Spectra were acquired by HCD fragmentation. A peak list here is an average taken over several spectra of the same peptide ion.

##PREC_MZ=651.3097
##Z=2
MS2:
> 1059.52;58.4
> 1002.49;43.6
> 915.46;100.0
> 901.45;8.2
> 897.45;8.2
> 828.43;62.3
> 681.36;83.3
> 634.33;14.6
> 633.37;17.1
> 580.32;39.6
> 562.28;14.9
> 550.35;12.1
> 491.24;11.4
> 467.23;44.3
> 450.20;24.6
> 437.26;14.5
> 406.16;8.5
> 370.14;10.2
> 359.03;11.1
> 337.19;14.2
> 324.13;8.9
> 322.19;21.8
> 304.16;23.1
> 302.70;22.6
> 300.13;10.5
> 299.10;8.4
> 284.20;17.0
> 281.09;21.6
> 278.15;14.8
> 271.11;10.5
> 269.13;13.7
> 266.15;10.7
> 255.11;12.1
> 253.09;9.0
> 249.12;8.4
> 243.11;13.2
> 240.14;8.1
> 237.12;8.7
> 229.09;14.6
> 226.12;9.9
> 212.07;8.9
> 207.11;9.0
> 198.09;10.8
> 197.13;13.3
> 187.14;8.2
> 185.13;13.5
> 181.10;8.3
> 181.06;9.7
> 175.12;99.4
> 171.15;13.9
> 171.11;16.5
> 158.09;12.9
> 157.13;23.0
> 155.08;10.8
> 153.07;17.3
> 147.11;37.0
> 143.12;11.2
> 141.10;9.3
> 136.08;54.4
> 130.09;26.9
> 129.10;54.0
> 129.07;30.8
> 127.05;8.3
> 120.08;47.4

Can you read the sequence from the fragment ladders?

The neutral mass of the precursor (m/z 651.3097, 2+) is 1300.605 Da.

y series from the C-terminal end, starting value H2O + H+ (19.018):
y1 175.12: +156.10 = R
y2 304.16: +129.04 = E
y3 467.23: +163.07 = Y
y4 580.32: +113.09 = L/I
y5 681.36: +101.04 = T
y6 828.43: +147.07 = F
y7 915.46: +87.03 = S
y8 1002.49: +87.03 = S
y9 1059.52: +57.03 = G
From the last y ion to the whole peptide (MH+): 242.09 = tentatively N + Q, order unknown

b series, N-terminal end first, starting from the mass of a proton (1.007):
b 129.07: +128.06 = tentatively Q, or A + G, order unknown
b 243.11: +114.04 = N
b 300.13: +57.02 = G

Partial sequence: (128.06 Da)NGSSFTLYER. Mass does not tell L from I, so L stands for either.

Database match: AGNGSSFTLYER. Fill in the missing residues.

AG weighs 128.059, for the gap of 128.06.
Whole peptide: calculated 1300.605 Da, measured 1300.605.

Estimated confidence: 99%
Peak identities: 120.08 -> F immonium | 129.07 -> b2 | 136.08 -> Y immonium | 158.09 -> y1-NH3 | 175.12 -> y1 | 229.09 -> int GNG | 243.11 -> b3 | 249.12 -> int FT | 300.13 -> b4 | 304.16 -> y2 | 370.14 -> b5-NH3 | 450.20 -> y3-NH3 | 467.23 -> y3 | 580.32 -> y4 | 681.36 -> y5 | 828.43 -> y6 | 897.45 -> y7-H2O | 915.46 -> y7 | 1002.49 -> y8 | 1059.52 -> y9